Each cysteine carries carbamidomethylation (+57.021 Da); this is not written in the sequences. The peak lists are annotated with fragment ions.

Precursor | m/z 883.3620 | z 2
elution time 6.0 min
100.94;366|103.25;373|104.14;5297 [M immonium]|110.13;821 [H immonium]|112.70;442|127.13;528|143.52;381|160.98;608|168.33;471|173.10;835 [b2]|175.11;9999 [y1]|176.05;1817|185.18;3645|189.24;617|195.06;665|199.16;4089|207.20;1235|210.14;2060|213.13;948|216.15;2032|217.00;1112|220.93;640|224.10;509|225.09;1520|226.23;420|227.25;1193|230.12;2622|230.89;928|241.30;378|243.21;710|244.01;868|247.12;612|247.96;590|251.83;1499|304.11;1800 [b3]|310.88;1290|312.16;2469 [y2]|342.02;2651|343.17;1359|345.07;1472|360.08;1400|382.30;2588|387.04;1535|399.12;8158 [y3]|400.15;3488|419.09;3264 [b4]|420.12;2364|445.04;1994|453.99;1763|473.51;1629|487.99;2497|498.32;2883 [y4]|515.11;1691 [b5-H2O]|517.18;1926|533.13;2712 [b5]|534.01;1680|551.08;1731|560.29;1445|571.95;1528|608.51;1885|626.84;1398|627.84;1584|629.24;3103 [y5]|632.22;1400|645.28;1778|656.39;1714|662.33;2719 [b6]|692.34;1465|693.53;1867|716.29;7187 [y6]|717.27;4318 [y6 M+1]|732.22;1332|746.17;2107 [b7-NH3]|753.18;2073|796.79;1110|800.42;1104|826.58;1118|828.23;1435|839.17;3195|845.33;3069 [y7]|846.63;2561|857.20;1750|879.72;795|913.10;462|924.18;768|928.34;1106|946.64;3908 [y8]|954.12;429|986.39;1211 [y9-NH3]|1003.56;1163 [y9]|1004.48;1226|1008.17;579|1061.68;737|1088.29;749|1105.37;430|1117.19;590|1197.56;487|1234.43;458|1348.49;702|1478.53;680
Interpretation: DGMDNETGTESMVSHR, confident, 99%
PTMs: none
Theoretical neutral mass: 1764.7043 Da
Error: +2.9 ppm

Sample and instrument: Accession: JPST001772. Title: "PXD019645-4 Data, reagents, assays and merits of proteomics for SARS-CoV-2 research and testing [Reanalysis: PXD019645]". The sample was digested using trypsin. The peptides were measured on Orbitrap Fusion Lumos. Fragment m/z values are accurate only to about 0.5.